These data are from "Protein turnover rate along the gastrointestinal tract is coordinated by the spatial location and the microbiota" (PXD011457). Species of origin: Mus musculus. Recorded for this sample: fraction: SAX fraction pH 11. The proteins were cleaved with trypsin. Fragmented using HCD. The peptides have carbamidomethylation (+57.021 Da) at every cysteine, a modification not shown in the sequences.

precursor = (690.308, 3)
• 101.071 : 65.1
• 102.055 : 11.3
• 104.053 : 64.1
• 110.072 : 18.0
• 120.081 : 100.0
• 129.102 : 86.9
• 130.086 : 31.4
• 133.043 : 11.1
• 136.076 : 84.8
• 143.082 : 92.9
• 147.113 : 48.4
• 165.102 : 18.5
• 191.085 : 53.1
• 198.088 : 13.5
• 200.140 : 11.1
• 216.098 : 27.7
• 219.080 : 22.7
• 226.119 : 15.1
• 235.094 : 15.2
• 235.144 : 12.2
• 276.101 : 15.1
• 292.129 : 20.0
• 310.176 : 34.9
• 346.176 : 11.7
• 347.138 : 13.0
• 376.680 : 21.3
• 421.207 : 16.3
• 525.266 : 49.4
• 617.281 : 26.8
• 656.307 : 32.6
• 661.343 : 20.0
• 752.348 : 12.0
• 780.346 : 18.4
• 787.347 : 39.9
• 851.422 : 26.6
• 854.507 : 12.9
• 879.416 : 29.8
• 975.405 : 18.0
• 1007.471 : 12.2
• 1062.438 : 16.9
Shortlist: {"SMQNRYVQSGMMMSQYK": "almost certain"}
Chemical formula: C85H137N25O27S4
Theoretical neutral mass: 2067.8999 Da
Explained intensity: 70%
Bond coverage: 12 of 16
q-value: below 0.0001
Protein match: Nipped-B-like protein (Nipbl, Q6KCD5)
Protein's organism: Mus musculus
Neutral mass: 2067.902 Da
Stretches of unproven order: S1-M2, N4-R5, G10-M11, S14-Q15
Marked peaks: 101.07: imm. Q, 104.05: imm. M, 129.10: y1-H2O, 130.09: y1-NH3, 136.08: imm. Y, 147.11: y1, 191.09: a2, 198.09: int(QS-H2O), 216.10: int(QS), 219.08: b2, 276.10: int(SGM), 292.13: int(QY), 310.18: y2, 347.14: b3, 421.21: y3-NH3, 525.27: y4, 617.28: b5, 656.31: y5, 752.35: a6, 780.35: b6, 787.35: y6, 851.42: a7, 879.42: b7, 975.41: y8, 1007.47: b8, 1062.44: y9